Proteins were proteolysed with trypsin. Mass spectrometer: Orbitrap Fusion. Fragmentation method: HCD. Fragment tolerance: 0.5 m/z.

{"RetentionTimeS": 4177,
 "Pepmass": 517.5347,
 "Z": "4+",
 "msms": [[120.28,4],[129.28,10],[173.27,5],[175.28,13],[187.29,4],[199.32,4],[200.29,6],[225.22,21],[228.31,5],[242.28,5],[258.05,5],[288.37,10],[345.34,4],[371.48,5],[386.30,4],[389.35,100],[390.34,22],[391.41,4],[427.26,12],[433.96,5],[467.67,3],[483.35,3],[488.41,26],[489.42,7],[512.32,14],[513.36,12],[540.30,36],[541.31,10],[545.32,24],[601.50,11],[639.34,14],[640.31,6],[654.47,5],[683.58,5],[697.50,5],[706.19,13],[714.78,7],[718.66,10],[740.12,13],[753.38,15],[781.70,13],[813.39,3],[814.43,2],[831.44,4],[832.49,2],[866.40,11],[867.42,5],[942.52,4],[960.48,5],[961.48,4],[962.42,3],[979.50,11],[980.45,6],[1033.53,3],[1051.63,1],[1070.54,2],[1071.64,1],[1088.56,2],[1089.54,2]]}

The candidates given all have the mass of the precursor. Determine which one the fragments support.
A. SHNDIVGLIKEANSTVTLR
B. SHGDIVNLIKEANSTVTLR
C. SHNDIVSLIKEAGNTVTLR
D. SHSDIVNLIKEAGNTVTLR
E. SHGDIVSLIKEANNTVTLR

Option D.

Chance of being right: 99%
Peak annotations: y(1) at 175.28, b(2) at 225.22, y(2) at 288.37, y(3) at 389.35, y(3) M+1 at 390.34, b(4) at 427.26, b(8) 2+ at 433.96, y(4) at 488.41, y(4) M+1 at 489.42, a(5) at 512.32, b(5) at 540.30, b(5) M+1 at 541.31, y(11) 2+ at 601.50, b(6) at 639.34, b(6) M+1 at 640.31, b(12) 2+ at 654.47, y(13)-H2O 2+ at 706.19, b(14) 2+ at 740.12, b(7) at 753.38, b(15)-H2O 2+ at 781.70, b(8) at 866.40, b(8) M+1 at 867.42, y(9) at 960.48, b(9) at 979.50, b(9) M+1 at 980.45, y(10) at 1088.56, y(10) M+1 at 1089.54